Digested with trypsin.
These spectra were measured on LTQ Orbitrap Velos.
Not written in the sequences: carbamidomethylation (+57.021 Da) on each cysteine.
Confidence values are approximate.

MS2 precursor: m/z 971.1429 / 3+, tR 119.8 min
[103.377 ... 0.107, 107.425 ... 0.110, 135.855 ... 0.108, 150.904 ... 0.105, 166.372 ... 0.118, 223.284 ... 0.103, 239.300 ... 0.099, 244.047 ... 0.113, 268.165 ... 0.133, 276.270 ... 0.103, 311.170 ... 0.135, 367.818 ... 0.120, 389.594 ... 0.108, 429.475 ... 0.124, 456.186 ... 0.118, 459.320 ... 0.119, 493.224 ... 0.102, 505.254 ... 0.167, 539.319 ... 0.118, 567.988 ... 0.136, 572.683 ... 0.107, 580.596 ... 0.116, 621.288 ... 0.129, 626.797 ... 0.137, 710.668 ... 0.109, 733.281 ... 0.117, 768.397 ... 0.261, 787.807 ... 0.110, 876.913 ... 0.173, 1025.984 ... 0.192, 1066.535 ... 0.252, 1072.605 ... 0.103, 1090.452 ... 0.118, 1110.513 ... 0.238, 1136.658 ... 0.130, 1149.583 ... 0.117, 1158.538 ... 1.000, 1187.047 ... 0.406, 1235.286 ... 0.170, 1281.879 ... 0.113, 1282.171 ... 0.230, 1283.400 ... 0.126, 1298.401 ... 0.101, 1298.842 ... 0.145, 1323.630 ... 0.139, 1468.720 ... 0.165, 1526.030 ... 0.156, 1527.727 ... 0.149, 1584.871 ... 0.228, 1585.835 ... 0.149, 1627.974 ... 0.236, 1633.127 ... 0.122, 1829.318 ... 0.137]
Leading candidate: GLTGPIGP[Oxidation]P[Oxidation]GPAGAP[Oxidation]GDKGEAGPSGPP[Oxidation]GPTGAR
Confidence: speculative, 15%
Competing matches: GLTGPIGPP[Oxidation]GP[Oxidation]AGAP[Oxidation]GDKGEAGPSGPP[Oxidation]GPTGAR [speculative, 15%]
These differ only in where the modification sits.
Neutral mass: 2910.407 Da
Matched peaks for the first candidate: 1158.538 = y26++; 1187.047 = y27++; 768.397 = y8; 1066.535 = y12; 505.254 = y11++; 1323.630 = y15; 311.170 = b4-H2O; 268.165 = GPI internal; 539.319 = b6